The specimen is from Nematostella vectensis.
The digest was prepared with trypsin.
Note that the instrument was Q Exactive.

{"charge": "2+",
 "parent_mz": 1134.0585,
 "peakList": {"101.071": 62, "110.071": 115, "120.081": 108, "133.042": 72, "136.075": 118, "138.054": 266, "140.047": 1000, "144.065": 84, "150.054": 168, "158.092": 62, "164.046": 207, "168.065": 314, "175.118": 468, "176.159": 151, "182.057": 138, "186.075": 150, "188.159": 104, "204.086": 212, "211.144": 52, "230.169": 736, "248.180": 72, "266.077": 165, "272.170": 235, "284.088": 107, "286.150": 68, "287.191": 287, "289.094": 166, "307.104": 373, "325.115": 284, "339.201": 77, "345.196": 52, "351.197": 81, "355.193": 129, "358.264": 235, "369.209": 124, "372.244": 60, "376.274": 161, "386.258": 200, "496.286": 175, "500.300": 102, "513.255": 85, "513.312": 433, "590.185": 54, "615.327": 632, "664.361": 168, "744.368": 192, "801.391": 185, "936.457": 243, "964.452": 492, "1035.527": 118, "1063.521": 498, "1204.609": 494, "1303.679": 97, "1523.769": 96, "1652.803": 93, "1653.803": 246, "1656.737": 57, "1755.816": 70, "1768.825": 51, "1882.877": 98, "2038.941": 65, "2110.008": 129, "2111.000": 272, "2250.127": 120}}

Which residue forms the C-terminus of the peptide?
That is arginine (R).

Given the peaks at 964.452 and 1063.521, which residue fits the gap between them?
For a gap of 99.069, the match is valine (V), with residue mass 99.068.

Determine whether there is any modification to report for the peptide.
Yes. Modification list: a TMT 6/10/11-plex tag on the N-terminus and carbamidomethylation on C12.

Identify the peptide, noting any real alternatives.
[TMT6plex]-GVNDEGYVPSTC[Carbamidomethyl]FVPLQR [90%]

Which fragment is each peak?
101.071 = Imm-Q; 120.081 = Imm-F; 133.042 = Imm-C(cam); 136.075 = Imm-Y; 158.092 = y1-NH3; 175.118 = y1; 230.169 = cleaved tag; 286.150 = y2-NH3; 287.191 = b1; 339.201 = PLQ internal; 358.264 = a2; 386.258 = b2; 496.286 = y4-NH3; 500.300 = b3; 513.312 = y4; 615.327 = b4; 744.368 = b5; 801.391 = b6; 936.457 = a7; 964.452 = b7; 1035.527 = a8; 1063.521 = b8; 1204.609 = y10; 1303.679 = y11; 1523.769 = y13; 1652.803 = y14

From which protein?
Multidrug resistance-associated protein 1-like (NEMVEDRAFT_v1g216377, A7SRM9), residues 66 to 83.